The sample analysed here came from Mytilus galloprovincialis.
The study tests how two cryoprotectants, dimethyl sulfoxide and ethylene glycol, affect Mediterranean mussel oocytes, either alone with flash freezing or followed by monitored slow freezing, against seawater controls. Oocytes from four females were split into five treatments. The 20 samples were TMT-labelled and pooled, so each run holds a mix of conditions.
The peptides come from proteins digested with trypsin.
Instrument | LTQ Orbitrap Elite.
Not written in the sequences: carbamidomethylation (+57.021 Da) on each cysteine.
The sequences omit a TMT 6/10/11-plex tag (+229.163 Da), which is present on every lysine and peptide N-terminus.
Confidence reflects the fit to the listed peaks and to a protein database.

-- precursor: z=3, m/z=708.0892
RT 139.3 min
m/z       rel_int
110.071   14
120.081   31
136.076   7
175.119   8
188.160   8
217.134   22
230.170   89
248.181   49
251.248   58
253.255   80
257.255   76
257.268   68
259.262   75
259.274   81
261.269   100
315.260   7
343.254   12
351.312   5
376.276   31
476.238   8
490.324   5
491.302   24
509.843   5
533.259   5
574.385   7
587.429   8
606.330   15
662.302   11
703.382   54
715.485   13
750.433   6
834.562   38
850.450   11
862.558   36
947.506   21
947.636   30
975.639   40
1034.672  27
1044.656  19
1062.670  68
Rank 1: KQFLSIPFPDDK
Confidence in the match: 0.99
PTMs: only the fixed ones; Chemical formula: C92[13C]12H163N18[15N]3O25; Calculated monoisotopic mass: 2121.2443 Da; Explained intensity: 41%; Bonds covered: 11 of 11; Protein: Cation-transporting ATPase 13A1 (MGAL_10B069168, A0A8B6DZJ4); Location: 140-151
Matched peaks:
| m/z | ion |
|---|---|
| 120.081 | immonium F |
| 230.170 | whole tag |
| 376.276 | y1 |
| 491.302 | y2 |
| 587.429 | b1 |
| 606.330 | y3 |
| 703.382 | y4 |
| 715.485 | b2 |
| 834.562 | a3 |
| 850.450 | y5 |
| 862.558 | b3 |
| 947.506 | y6 |
| 975.639 | b4 |
| 1034.672 | a5 |
| 1044.656 | b5-H2O |
| 1062.670 | b5 |